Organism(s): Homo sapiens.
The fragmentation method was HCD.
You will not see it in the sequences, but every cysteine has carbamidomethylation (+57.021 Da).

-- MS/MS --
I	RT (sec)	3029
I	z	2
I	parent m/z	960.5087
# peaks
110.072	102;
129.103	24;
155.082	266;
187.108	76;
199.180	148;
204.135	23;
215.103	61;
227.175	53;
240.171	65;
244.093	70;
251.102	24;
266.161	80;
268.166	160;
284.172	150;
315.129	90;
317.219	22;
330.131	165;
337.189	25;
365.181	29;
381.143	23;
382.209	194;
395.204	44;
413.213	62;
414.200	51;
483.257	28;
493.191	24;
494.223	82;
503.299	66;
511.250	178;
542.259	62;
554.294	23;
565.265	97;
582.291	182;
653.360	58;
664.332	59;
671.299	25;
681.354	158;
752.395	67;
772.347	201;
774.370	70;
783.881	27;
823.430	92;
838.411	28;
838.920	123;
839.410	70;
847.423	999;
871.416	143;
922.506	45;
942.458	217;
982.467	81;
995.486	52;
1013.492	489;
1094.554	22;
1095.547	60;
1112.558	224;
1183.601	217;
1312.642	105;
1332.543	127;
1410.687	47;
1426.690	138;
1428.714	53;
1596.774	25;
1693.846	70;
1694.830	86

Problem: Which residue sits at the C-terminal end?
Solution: Lysine [K].

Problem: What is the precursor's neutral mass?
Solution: It comes to 1919.003 Da, via (m/z − 1.00728) × 2.

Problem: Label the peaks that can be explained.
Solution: 110.072 Imm-H; 129.103 y1-H2O; 155.082 int(PG); 199.180 a2; 227.175 b2; 244.093 int(NE); 266.161 y2-H2O; 268.166 int(IPG); 284.172 y2; 315.129 int(NEA); 382.209 int(PGIN); 395.204 y3-H2O; 413.213 y3; 414.200 int(GINE); 511.250 int(PGINE); 542.259 y4; 582.291 int(PGINEA); 671.299 y5; 772.347 y6; 838.411 y16-H2O 2+; 838.920 y16-NH3 2+; 847.423 y16 2+; 871.416 y7; 942.458 y8; 995.486 y9-H2O; 1013.492 y9; 1094.554 y10-H2O; 1095.547 y10-NH3; 1112.558 y10; 1183.601 y11; 1312.642 y12; 1426.690 y13; 1596.774 y15; 1693.846 y16

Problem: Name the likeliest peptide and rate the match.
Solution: LIPGINEAVAAVTEEEHK
Assignment confidence: 99%

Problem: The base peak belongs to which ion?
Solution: The signal at m/z 847.423 corresponds to y16 2+, namely the last 16 residues (PGINEAVAAVTEEEHK), charge 2+.

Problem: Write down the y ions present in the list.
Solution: y2, y3, y4, y5, y6, y7, y8, y9, y10, y11, y12, y13, y15 and y16.